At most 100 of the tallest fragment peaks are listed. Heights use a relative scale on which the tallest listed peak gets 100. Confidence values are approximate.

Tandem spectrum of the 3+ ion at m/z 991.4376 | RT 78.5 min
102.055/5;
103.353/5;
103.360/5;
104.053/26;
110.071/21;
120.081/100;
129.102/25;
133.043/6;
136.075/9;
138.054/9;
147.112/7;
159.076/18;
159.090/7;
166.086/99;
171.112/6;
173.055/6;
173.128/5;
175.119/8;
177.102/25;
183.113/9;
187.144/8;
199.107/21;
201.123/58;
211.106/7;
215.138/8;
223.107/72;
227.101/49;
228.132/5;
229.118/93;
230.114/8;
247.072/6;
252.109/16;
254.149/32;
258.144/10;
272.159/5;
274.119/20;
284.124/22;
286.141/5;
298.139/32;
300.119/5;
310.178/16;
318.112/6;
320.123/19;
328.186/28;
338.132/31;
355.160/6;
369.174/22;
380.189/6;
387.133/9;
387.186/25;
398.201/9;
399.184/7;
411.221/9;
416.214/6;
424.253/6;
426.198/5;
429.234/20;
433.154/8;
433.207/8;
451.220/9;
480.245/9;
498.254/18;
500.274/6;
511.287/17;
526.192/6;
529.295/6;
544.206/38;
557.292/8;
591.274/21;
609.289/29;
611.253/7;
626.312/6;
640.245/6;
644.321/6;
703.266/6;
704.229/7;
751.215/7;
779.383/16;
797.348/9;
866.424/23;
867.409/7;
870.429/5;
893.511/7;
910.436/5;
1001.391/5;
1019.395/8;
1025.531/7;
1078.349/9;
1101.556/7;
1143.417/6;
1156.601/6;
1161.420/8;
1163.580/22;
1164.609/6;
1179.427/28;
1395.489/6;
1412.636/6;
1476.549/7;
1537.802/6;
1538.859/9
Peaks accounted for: F immonium at 120.081, y1 at 166.086, b2 at 229.118, y2 at 223.107, a2 at 201.123, internal PE at 227.101, internal PEAMD at 544.206, internal PEA at 298.139, internal LGT-H2O at 254.149, y3 at 338.132, y6 at 609.289, b3 at 328.186, M immonium at 104.053, internal DLGT at 387.186, y9 at 866.424, y6-H2O at 591.274, internal PE-CO at 199.107, b4 at 429.234, y3-H2O at 320.123, b5-H2O at 498.254, internal GT at 159.076, y8 at 779.383, b3-H2O at 310.178, internal LSG at 258.144, b4-H2O at 411.221, internal C[Carbamidomethyl]PE at 387.133, y4 at 451.220, y4-H2O at 433.207, internal TL at 215.138, internal TSED at 433.154, internal TL-CO at 187.144, b2-H2O at 211.106, internal MD at 247.072, C(cam) immonium at 133.043, internal AMD at 318.112, internal DG at 173.055, internal LG at 171.112, internal LGT at 272.159, a1 at 102.055, internal DLG at 286.141, internal GIG at 228.132
Peptide call: EVVTSEDGSDC[Carbamidomethyl]PEAMDLGTLSGIGTLDGF (confidence 90%)
PTMs: carbamidomethylation on C11 | Bonds covered: 10 of 28 | Order not shown by the fragments: E1-V2, S5-L20, G22-I23, G24-T25

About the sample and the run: organism=Homo sapiens. Sample conditions: material: ejaculated spermatozoa. The technique used to fragment the peptides was HCD.